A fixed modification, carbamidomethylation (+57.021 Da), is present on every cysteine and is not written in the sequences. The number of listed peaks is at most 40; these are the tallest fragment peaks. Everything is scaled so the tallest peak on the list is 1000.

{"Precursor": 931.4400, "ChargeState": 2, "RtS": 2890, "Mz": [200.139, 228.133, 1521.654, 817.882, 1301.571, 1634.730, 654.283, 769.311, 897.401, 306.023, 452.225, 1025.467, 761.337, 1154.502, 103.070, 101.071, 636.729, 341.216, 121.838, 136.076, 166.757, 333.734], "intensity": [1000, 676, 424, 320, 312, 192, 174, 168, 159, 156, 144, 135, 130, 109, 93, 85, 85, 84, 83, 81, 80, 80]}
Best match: NIIGYFEQKDSDNYR
Match confidence: very strong
PTMs: none; Chemical formula: C82H120N22O28; Theoretical neutral mass: 1860.8642 Da; Mass error: +0.6 ppm; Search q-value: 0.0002
Assignments: 101.071 (imm Q), 136.076 (imm Y), 200.139 (a2), 228.133 (b2), 341.216 (b3), 452.225 (y3), 654.283 (y5), 761.337 (y12^2), 769.311 (y6), 817.882 (y13^2), 897.401 (y7), 1025.467 (y8), 1154.502 (y9), 1301.571 (y10), 1521.654 (y12), 1634.730 (y13)

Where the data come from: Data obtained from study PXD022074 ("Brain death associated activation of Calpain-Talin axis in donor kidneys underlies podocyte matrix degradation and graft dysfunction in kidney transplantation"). Taxon: Homo sapiens. Recorded for this sample: run type: fraction series; material: kidney cortex biopsy, pooled; fraction: gel slice 14. Proteins were proteolysed with trypsin. Note that the instrument was Q Exactive HF.